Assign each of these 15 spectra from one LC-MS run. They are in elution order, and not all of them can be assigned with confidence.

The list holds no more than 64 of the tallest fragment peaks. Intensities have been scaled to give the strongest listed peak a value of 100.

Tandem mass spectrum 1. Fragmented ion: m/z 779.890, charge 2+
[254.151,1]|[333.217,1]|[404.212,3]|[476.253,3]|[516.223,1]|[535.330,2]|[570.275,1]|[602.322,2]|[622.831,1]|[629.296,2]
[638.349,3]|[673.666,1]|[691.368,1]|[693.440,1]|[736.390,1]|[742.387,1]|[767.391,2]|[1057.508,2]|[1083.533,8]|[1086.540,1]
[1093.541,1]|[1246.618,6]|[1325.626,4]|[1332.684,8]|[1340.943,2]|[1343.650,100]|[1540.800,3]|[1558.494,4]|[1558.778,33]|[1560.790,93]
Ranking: unknown

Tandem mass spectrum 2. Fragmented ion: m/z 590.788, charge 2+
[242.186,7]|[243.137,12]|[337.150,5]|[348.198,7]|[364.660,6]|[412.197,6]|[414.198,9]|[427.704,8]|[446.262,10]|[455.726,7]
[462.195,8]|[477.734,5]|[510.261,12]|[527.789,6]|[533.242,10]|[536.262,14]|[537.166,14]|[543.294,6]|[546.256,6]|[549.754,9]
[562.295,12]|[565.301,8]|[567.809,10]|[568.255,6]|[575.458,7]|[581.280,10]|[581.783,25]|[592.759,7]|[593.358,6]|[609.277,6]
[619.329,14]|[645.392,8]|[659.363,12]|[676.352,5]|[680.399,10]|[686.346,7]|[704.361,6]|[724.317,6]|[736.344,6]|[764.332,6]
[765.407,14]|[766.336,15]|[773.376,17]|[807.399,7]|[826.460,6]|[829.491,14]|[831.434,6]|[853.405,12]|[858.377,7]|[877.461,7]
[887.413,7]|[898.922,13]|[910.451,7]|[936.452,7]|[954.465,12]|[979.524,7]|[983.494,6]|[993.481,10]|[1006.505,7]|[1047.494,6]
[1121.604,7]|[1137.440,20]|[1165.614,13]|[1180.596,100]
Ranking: {"[Carbamidomethyl]-NVHSGSTFFK": "very weak"}
Peak annotations:
581.78 → parent-H2O^2
773.38 → y7
887.41 → b8
910.45 → y8
455.73 → y8^2
686.35 → y6

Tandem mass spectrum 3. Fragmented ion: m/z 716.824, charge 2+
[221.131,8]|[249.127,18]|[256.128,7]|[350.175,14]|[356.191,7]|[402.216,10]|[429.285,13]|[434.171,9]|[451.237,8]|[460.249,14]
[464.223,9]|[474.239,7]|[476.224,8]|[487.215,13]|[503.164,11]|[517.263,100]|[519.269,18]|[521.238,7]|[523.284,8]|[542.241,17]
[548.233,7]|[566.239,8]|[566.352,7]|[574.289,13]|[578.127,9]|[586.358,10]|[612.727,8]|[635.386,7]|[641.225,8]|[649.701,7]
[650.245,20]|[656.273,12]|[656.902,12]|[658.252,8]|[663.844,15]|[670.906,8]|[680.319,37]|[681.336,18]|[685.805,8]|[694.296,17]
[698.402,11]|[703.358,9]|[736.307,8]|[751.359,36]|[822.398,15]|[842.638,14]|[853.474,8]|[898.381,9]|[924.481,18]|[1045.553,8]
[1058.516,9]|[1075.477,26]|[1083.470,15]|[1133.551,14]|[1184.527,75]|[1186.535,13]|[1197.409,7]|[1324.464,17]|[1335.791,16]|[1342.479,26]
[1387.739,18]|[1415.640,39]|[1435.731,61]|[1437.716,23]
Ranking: {"TFTC[Carbamidomethyl]TAAYPE[Carbamidomethyl]SK": "weak", "TFTC[Carbamidomethyl]TAAYPESK[Carbamidomethyl]": "very weak"}
Peak annotations for the first candidate:
517.26 → y4
1184.53 → y10
680.32 → y5
751.36 → y6
249.13 → b2
542.24 → y9^2
822.40 → y7
1083.47 → y9
350.18 → b3
898.38 → b8-H2O
434.17 → int(TC[Carbamidomethyl]TA)
221.13 → a2

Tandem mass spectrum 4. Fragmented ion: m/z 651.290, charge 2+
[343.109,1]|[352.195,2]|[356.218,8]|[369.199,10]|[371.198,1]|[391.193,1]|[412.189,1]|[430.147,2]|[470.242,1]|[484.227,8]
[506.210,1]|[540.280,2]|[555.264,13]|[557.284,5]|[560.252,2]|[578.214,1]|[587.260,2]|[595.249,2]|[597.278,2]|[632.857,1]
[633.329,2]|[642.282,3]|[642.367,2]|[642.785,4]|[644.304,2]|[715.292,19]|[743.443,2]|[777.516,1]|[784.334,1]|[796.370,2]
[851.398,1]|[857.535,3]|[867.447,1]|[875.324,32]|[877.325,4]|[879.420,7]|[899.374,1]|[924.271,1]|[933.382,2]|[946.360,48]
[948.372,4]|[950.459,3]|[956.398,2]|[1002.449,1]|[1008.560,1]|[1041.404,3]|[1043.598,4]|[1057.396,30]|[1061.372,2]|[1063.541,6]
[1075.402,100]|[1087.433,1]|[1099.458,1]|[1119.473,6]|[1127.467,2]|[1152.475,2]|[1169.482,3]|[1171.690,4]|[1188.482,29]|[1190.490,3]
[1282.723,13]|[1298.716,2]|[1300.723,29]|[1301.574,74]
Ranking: {"LLEAC[Carbamidomethyl]C[Carbamidomethyl]ADGHR": "very strong"}
Calculated mass: 1300.5652 Da | Share of listed intensity explained: 72%
Peak annotations:
1075.40 → y9
1301.57 → parent
946.36 → y8
875.32 → y7
1057.40 → y9-H2O
1188.48 → y10
715.29 → y6
555.26 → y5
369.20 → y3
356.22 → b3
484.23 → y4
642.79 → parent-H2O^2+i
642.28 → parent-H2O^2
933.38 → b8
1127.47 → b10
1099.46 → a10

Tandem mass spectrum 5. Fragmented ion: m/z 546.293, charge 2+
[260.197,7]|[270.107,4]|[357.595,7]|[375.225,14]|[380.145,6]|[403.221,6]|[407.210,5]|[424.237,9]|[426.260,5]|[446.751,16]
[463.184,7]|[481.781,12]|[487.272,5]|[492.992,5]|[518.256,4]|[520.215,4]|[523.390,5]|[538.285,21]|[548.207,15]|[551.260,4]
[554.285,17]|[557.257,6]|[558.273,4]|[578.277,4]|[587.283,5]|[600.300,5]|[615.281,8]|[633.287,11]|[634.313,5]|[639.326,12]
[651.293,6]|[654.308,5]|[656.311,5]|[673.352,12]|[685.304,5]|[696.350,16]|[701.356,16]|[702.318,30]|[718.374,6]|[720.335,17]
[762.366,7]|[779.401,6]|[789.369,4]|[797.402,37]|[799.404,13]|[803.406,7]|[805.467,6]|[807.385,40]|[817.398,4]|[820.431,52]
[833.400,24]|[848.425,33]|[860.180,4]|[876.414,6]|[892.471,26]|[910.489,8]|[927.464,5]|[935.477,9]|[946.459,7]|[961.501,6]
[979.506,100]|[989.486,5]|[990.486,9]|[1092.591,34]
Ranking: {"RP[Oxidation]HFFFPK": "very weak", "RPH[Oxidation]FFFPK": "very weak"}
Peak annotations for the first candidate:
820.43 → a6
848.43 → b6
554.29 → b4
701.36 → b5
935.48 → y7
407.21 → b3
927.46 → b7-H2O

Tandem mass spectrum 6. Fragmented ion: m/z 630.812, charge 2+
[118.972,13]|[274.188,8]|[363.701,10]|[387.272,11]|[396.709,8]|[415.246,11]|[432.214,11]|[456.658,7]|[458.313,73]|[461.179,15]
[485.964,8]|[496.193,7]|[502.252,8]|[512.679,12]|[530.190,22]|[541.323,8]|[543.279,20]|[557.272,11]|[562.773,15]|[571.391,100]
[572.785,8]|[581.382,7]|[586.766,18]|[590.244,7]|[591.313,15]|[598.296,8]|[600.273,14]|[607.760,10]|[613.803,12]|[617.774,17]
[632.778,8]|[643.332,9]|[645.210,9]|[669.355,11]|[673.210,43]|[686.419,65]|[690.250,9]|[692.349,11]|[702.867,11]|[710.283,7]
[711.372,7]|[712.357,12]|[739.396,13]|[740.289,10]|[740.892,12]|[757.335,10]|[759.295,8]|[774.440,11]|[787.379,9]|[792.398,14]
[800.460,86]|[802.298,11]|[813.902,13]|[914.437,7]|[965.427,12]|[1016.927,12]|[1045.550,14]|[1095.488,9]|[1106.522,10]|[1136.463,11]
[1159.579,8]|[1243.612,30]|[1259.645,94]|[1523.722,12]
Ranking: {"TN[Ammonia-loss]FDNDIALVR": "weak"}
Peak annotations:
571.39 → y5
800.46 → y7
458.31 → y4
686.42 → y6
673.21 → b6-NH3
1045.55 → y9-NH3
387.27 → y3
690.25 → b6
274.19 → y2
1159.58 → y10

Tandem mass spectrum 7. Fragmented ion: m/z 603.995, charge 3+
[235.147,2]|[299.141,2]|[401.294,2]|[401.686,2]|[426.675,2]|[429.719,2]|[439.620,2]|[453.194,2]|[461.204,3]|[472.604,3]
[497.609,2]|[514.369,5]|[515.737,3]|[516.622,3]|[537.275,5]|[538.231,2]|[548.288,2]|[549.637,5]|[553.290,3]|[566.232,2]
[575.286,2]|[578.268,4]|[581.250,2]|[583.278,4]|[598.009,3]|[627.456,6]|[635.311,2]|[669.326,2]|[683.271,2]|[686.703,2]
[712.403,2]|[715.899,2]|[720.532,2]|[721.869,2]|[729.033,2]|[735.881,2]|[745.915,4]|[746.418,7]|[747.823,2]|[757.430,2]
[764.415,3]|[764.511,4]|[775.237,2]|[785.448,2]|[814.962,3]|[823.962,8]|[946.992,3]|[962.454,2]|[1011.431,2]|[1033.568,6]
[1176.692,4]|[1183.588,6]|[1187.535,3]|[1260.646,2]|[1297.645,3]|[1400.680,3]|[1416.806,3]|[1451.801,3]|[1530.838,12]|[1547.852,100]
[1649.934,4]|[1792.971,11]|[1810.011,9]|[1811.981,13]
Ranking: {"YVGGQEH[Carbamidomethyl]FAHLLILR": "weak"}
Peak annotations:
1547.85 → y13
1530.84 → y13-NH3
823.96 → y14^2
627.46 → y5
514.37 → y4
745.92 → y12^2
764.51 → y6
1176.69 → y9
516.62 → y13^3
814.96 → y14-H2O^2
497.61 → y12^3
401.29 → y3
235.15 → a2

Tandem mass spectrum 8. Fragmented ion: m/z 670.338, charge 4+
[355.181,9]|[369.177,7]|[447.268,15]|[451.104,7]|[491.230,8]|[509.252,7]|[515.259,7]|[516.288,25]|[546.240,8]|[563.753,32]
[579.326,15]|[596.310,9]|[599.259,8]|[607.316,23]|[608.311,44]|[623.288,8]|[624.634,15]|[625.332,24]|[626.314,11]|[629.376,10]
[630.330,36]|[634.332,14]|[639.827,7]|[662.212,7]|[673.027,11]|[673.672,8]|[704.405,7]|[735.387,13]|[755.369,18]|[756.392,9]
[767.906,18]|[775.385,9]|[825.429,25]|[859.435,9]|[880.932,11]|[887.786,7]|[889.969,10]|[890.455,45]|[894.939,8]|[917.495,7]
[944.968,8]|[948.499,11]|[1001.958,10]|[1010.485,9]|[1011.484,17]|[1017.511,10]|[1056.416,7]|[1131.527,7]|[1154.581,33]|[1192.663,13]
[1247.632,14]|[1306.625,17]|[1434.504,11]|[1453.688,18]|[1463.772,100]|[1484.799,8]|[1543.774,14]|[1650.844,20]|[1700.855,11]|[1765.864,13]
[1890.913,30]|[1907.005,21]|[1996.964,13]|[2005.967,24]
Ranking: {"QKPDGVFQEDAPVIHQEMIGGLRN": "strong"}
Calculated mass: 2677.3282 Da | Share of listed intensity explained: 44%
Peak annotations:
1463.77 → y13
608.31 → b6-NH3
1154.58 → y10
563.75 → b10-H2O^2
516.29 → y5
825.43 → y15^2
625.33 → b6
607.32 → b6-H2O
755.37 → b7-NH3
767.91 → y14^2
1011.48 → b9-H2O
447.27 → int(PVIH)
634.33 → y11^2
880.93 → y16-H2O^2
1017.51 → y9
629.38 → y6
944.97 → y17-H2O^2
369.18 → int(PDGV)
515.26 → b9^2
509.25 → y9^2

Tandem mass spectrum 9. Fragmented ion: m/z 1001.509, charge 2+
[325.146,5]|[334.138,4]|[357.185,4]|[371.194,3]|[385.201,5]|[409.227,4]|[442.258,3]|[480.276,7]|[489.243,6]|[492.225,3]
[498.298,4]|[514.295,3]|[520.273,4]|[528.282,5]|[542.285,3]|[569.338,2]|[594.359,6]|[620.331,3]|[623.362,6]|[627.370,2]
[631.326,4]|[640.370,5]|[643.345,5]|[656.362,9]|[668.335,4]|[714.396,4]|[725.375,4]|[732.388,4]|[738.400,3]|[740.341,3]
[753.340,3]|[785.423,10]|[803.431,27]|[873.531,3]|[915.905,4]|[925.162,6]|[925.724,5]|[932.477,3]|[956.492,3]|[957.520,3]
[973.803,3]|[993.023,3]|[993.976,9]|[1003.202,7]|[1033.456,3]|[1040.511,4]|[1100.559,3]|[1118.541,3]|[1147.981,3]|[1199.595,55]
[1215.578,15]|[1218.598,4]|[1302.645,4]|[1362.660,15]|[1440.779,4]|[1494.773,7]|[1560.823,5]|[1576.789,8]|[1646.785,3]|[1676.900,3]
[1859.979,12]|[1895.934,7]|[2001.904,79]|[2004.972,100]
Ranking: unknown

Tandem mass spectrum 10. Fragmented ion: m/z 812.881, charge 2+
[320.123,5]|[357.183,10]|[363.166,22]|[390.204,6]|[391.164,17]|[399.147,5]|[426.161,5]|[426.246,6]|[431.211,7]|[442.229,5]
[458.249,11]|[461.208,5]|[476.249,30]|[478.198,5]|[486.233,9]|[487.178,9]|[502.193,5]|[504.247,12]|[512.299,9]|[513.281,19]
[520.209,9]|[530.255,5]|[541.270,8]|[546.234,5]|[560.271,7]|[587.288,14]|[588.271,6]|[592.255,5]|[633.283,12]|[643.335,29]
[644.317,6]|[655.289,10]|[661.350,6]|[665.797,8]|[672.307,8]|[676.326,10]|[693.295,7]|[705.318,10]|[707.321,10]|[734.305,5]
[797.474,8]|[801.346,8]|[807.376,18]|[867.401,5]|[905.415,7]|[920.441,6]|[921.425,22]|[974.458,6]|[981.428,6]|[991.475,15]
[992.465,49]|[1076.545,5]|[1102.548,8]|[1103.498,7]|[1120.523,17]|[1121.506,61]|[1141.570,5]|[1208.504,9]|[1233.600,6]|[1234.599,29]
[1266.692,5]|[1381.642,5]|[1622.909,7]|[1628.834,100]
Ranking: {"AGDFLEANYMN[Ammonia-loss]LQR": "very weak", "AGDFLEANYMNLQ[Ammonia-loss]R": "very weak"}
Peak annotations for the first candidate:
1121.51 → y9
992.47 → y8
476.25 → a5
1234.60 → y10
921.43 → y7
363.17 → a4
513.28 → y4
807.38 → y6
391.16 → b4
504.25 → b5
633.28 → b6
486.23 → b5-H2O
801.35 → b8-NH3
1103.50 → y9-H2O
390.20 → int(FLE)
981.43 → b9
644.32 → y5
320.12 → int(GDF)
1381.64 → y11
461.21 → y7^2

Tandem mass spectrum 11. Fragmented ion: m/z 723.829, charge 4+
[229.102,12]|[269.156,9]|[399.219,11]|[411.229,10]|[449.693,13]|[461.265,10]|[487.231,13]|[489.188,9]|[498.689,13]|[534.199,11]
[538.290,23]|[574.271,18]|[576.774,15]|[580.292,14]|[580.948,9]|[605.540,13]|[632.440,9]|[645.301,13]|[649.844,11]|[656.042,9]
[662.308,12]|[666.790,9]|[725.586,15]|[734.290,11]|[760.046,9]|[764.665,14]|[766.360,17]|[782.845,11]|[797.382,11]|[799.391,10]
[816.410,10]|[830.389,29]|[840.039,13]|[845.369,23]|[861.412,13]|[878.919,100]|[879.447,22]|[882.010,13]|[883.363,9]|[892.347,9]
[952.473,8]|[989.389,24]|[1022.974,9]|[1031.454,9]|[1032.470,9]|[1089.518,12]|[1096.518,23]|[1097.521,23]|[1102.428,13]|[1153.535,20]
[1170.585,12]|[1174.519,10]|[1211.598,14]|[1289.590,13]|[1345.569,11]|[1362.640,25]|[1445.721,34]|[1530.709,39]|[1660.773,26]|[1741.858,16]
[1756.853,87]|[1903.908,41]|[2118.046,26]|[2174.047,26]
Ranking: {"C[Pyro-carbamidomethyl]ISMKPC[Carbamidomethyl]EFPEIQHGHLYYENTR": "very weak"}
Peak annotations:
878.92 → y14^2
1756.85 → y14
1903.91 → y15
830.39 → y13^2
989.39 → b8
845.37 → y6
576.77 → y9^2
1289.59 → y10
645.30 → y10^2
229.10 → a2
534.20 → int(PC[Carbamidomethyl]EF)
952.47 → y15^2

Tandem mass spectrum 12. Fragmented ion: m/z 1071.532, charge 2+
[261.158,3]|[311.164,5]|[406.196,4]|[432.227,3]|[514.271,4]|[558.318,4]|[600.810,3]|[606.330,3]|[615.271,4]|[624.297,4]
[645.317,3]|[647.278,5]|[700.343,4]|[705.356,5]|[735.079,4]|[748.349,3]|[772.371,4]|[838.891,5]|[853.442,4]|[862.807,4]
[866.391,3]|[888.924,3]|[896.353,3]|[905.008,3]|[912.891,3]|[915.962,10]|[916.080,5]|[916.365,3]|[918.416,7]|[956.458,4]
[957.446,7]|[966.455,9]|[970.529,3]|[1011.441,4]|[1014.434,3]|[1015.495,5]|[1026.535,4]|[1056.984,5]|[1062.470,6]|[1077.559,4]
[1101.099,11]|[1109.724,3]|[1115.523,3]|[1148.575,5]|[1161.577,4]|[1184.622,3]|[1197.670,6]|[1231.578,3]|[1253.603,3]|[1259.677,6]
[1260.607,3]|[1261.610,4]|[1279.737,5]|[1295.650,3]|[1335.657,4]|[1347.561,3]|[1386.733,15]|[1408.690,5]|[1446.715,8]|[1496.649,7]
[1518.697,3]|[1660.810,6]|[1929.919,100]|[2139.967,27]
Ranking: unknown

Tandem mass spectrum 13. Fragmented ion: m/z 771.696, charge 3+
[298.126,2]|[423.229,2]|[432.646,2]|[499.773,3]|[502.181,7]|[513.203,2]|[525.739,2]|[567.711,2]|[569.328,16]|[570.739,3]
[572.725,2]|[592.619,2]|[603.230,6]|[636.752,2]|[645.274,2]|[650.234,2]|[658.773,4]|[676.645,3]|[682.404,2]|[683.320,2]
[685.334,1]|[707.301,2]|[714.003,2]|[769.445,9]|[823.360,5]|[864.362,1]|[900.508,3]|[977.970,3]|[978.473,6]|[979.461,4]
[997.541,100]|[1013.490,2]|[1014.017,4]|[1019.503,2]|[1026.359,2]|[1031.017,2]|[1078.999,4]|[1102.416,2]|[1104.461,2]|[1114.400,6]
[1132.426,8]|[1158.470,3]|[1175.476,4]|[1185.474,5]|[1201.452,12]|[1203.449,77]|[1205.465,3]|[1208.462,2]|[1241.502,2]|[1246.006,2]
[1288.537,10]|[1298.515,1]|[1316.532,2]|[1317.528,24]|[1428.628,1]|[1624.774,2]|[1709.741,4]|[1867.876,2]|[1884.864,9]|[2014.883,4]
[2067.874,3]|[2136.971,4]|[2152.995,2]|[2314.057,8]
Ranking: {"GTEAAGAM[Oxidation]FLEAIPMSIPPEVK and a calcium ion in place of two protons (+37.947 Da), position not fixed by the fragments": "weak"}
Peak annotations:
997.54 → y9
1203.45 → b12
569.33 → y5
769.45 → y7
1132.43 → b11
978.47 → y18^2+i
1114.40 → b11-H2O
1185.47 → b12-H2O
1175.48 → a12
2136.97 → y20-H2O
977.97 → y18^2
2067.87 → b20
1013.49 → y19^2
682.40 → y6
1316.53 → b13
1298.52 → b13-H2O

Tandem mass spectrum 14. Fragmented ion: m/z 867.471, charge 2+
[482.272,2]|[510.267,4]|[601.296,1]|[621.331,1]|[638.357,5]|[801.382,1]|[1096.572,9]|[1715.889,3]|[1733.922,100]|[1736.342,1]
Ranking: {"APNNLKPVVAEFYGSK": "strong"}
Calculated mass: 1732.9148 Da | Share of listed intensity explained: 96%
Peak annotations:
1733.92 → parent
1096.57 → y10
638.36 → b6
510.27 → b5
482.27 → a5
801.38 → y7
601.30 → y5
621.33 → b6-NH3

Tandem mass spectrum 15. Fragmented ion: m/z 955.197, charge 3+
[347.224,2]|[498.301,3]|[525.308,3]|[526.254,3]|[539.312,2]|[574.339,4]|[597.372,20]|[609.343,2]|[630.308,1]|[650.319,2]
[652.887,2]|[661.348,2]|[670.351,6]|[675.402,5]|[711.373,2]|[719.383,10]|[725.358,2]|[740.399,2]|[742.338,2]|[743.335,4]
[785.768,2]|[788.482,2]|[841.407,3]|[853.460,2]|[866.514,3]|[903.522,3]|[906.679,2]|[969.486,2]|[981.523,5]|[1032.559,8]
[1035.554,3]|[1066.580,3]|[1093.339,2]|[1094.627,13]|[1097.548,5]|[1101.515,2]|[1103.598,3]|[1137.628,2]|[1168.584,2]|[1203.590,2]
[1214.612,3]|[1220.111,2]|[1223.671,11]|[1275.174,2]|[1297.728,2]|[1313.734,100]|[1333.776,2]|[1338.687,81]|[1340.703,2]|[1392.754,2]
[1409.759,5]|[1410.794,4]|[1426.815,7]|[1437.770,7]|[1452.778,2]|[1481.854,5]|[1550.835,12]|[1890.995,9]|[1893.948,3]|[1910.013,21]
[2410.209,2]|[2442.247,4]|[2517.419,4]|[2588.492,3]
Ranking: {"[Carbamidomethyl]-LAQKVPTADLEDVLPLAEDITNILSK": "weak", "LAQK[Carbamidomethyl]VPTADLEDVLPLAEDITNILSK": "very weak"}
Peak annotations for the first candidate:
1313.73 → y12
1338.69 → b12
597.37 → b5
1094.63 → b10
1550.84 → b14
1223.67 → b11
719.38 → b13^2
1032.56 → y9
1437.77 → b13
1426.82 → y13
675.40 → y6
981.52 → b9
1409.76 → a13
526.25 → int(PLAED)
903.52 → y8
866.51 → b8
1103.60 → y10
498.30 → b4
788.48 → y7
661.35 → b12-NH3^2
347.22 → y3

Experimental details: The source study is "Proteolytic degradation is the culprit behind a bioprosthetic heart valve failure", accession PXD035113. The sample was obtained from Homo sapiens. The proteins underwent trypsin digestion. Spectrometer: maXis.